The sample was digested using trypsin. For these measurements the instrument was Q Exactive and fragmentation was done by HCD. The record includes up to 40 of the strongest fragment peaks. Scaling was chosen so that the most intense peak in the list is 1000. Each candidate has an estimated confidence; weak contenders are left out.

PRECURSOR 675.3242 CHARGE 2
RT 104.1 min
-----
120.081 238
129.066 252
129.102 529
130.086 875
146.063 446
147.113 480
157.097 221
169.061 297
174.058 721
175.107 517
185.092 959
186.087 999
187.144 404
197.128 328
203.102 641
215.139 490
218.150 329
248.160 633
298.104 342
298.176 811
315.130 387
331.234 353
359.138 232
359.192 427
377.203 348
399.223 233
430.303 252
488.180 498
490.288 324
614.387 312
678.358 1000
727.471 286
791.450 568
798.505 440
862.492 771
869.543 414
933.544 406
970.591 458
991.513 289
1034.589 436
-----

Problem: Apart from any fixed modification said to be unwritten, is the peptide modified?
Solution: Yes. Reportable: acetylation on the N-terminus.

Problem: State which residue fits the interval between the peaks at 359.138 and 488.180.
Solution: Observed difference: 129.042. Matching residue: glutamate (E). Residue mass: 129.043.

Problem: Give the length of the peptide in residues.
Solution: 12 residues.

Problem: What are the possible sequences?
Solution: {"[+42.0106]-MGQEALGMIETK": 0.99}

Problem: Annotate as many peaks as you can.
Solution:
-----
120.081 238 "?"
129.066 252 "?"
129.102 529 "y1-H2O"
130.086 875 "y1-NH3"
146.063 446 "a1"
147.113 480 "y1"
157.097 221 "?"
169.061 297 "?"
174.058 721 "b1"
175.107 517 "?"
185.092 959 "?"
186.087 999 "?"
187.144 404 "?"
197.128 328 "?"
203.102 641 "?"
215.139 490 "?"
218.150 329 "?"
248.160 633 "y2"
298.104 342 "?"
298.176 811 "?"
315.130 387 "int. GQE"
331.234 353 "?"
359.138 232 "b3"
359.192 427 "y3-H2O"
377.203 348 "y3"
399.223 233 "?"
430.303 252 "?"
488.180 498 "b4"
490.288 324 "y4"
614.387 312 "?"
678.358 1000 "?"
727.471 286 "?"
791.450 568 "?"
798.505 440 "?"
862.492 771 "?"
869.543 414 "?"
933.544 406 "?"
970.591 458 "?"
991.513 289 "y9"
1034.589 436 "?"
-----

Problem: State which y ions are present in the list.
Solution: y1, y2, y3, y4 and y9.